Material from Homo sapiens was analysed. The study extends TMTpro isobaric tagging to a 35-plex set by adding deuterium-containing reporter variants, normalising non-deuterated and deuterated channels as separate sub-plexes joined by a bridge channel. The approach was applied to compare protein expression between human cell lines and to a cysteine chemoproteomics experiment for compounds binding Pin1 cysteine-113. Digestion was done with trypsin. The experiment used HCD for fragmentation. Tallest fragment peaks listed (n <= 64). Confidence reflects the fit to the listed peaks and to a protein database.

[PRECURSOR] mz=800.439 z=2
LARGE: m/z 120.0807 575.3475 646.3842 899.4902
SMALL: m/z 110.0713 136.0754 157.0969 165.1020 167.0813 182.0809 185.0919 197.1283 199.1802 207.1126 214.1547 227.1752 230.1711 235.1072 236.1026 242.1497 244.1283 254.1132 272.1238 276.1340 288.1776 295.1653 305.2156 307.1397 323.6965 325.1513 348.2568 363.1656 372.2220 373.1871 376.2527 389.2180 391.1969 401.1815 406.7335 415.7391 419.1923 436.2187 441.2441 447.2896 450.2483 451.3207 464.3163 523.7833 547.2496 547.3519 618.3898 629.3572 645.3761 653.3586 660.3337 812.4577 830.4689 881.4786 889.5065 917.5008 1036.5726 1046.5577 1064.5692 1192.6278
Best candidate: [TMTpro]-AAQAPSSFQLLY (near certain)
Modifications: a TMTpro tag on the N-terminus | Share of listed intensity explained: 80% | Bond coverage: 10 of 11 | Protein: C-1-tetrahydrofolate synthase, cytoplasmic (MTHFD1, P11586) | Residues whose order the peaks leave open: P5-S6
Peak annotations: 182.0809 is y1 | 295.1653 is y2 | 376.2527 is b1 | 447.2896 is b2 | 575.3475 is b3 | 646.3842 is b4 | 830.4689 is b6 | 917.5008 is b7 | 1064.5692 is b8 | 1192.6278 is b9 | 629.3572 is b4-NH3 | 812.4577 is b6-H2O | 899.4902 is b7-H2O | 1046.5577 is b8-H2O | 348.2568 is a1 | 547.3519 is a3 | 618.3898 is a4 | 889.5065 is a7 | 1036.5726 is a8 | 157.0969 is PS-CO internal | 167.0813 is PS-H2O internal | 185.0919 is PS internal | 199.1802 is LL-CO internal | 207.1126 is SF-CO internal | 214.1547 is QL-CO internal | 227.1752 is LL internal | 235.1072 is SF internal | 242.1497 is QL internal | 254.1132 is PSS-H2O internal | 272.1238 is PSS internal | 276.1340 is FQ internal | 363.1656 is SFQ internal | 389.2180 is FQL internal | 419.1923 is PSSF internal | 547.2496 is PSSFQ internal | 660.3337 is PSSFQL internal | 120.0807 is F immonium | 136.0754 is Y immonium | 305.2156 is intact tag